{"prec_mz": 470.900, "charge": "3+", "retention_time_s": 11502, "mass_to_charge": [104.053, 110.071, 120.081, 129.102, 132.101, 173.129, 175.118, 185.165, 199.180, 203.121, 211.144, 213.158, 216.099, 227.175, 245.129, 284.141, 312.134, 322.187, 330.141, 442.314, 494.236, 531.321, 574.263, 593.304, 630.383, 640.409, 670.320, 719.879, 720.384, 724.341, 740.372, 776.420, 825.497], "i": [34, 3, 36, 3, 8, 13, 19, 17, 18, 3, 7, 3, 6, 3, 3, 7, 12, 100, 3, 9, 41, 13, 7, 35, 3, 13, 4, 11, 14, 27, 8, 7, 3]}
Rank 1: TNNPFIMVGDFR
Conf.: very high
Backbone bonds with an ion: 8 of 11; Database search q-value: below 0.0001; Protein's organism: Pseudomonas putida; Neutral mass: 1409.678 Da
Peak identities: y1 175.118; y2 322.187; y4 494.236; y5 593.304; y6 724.341; b2 216.099; b3 330.141; b5 574.263; b3-H2O 312.134; b6-NH3 670.320; internal PF 245.129; immonium M 104.053; immonium F 120.081

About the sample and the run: Organism of origin: Pseudomonas putida KT2440. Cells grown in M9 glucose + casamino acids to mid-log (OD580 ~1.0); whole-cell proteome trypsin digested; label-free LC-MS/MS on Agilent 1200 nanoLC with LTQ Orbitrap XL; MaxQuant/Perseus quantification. Sample conditions: strain: PaW85 (KT2440 isogenic); material: whole cells; genotype: rluA deletion; medium: M9 glucose + casamino acids; time: mid-log phase. Proteins were subjected to digestion with trypsin. MS/MS acquired on LTQ Orbitrap XL.